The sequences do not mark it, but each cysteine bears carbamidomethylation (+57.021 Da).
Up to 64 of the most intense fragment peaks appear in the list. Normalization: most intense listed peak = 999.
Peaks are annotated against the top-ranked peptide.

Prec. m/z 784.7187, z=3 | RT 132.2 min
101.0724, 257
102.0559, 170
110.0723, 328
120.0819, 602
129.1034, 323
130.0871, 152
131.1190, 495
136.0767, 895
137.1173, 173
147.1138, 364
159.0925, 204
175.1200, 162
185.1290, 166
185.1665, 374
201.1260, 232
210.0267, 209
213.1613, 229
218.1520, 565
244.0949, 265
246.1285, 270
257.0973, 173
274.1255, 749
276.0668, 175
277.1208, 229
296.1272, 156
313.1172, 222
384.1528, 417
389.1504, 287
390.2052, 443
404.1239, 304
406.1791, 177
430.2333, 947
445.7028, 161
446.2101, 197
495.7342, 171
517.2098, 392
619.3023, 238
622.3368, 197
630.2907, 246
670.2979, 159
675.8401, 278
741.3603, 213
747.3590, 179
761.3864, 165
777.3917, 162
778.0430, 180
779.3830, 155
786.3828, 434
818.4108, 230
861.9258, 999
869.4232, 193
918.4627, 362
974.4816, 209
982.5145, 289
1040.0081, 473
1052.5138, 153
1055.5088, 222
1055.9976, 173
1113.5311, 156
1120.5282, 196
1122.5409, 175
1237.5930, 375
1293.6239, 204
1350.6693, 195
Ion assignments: 147.1138: y(1) +K, 218.1520: y(2) +A, 430.2333: y(4) +PD, 1122.5409: y(10), 1237.5930: y(11) +D, 619.3023: y(11)(2+), 1350.6693: y(12) +L, 675.8401: y(12)(2+), 818.4108: y(15)(2+) +DAV, 861.9258: y(16)(2+) +S, 918.4627: y(17)(2+) +I, 982.5145: y(18)(2+) +Q, 1040.0081: y(19)(2+) +D, 274.1255: b(2) +IC, 389.1504: b(3) +D, 517.2098: b(4) +Q, 630.2907: b(5) +I, 129.1034: y(1)-H2O, 130.0871: y(1)-NH3, 201.1260: y(2)-NH3, 246.1285: a(2), 185.1665: int(VL-CO), 213.1613: int(VL), 244.0949: int(DQ), 276.0668: int(CD), 404.1239: int(CDQ), 101.0724: Q immonium, 110.0723: H immonium
Leading candidate: ICDQISDAVLDAHLQQDPDAK - probable
Chemical formula: C98H158N28O37S
Calculated monoisotopic mass: 2351.1063 Da
Precursor mass error: +11.9 ppm
Share of listed intensity explained: 53%
Backbone bonds with an ion: 11 of 20
Neutral mass: 2351.134 Da

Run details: In terms of species, the sample is from Homo sapiens. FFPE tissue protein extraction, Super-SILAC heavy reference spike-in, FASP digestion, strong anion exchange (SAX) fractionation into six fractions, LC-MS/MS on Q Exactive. The sample: material: prostate tissue (FFPE radical prostatectomy); extract: whole cell protein extract, SAX fractionated; method: Super-SILAC spike-in reference, Q Exactive. Digest: trypsin. Fragmentation technique: HCD.